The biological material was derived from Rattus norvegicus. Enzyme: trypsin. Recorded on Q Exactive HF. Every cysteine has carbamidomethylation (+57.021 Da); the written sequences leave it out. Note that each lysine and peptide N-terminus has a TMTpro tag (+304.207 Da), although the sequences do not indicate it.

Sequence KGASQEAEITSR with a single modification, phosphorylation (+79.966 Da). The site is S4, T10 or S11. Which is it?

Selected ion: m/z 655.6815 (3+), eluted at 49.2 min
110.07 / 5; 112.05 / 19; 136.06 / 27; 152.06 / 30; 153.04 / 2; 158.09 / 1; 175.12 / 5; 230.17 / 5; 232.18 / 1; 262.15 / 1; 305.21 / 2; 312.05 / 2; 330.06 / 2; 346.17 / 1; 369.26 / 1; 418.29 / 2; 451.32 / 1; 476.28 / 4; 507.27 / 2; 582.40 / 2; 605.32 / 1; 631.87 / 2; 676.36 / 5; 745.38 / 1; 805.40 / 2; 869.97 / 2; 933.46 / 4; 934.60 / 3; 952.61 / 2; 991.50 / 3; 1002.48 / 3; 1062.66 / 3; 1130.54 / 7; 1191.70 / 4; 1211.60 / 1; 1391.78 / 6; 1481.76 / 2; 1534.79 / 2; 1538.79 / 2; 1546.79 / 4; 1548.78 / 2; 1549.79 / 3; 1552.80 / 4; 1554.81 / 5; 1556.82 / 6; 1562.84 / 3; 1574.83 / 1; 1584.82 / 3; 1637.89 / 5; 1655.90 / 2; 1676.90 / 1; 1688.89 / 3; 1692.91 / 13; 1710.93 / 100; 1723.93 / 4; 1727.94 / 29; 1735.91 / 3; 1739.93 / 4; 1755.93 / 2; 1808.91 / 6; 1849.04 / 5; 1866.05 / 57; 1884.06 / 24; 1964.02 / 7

The signal assigned to y4 at 476.28, y6 at 676.36 and y8 at 933.46 is compatible with S4 and not with T10. Looking at y4 at 476.28, y6 at 676.36 and y8 at 933.46, the match is with S4, not with S11. The modification is assigned to S4: KGAS[Phospho]QEAEITSR.

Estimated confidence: 99%
Peak assignments: 1130.54: y11-H3PO4 | 1391.78: b8-H3PO4 | 175.12: y1 | 676.36: y6 | 476.28: y4 | 933.46: y8 | 1191.70: b6-H3PO4 | 1002.48: y9-H3PO4 | 934.60: b4-H3PO4 | 1584.82: b9-H2O | 1062.66: b5-H3PO4 | 805.40: y7 | 305.21: cleaved tag | 631.87: b7-H3PO4 2+ | 369.26: b1 2+ | 745.38: b8 2+ | 158.09: y1-NH3 | 605.32: y5 | 262.15: y2 | 346.17: y3-NH3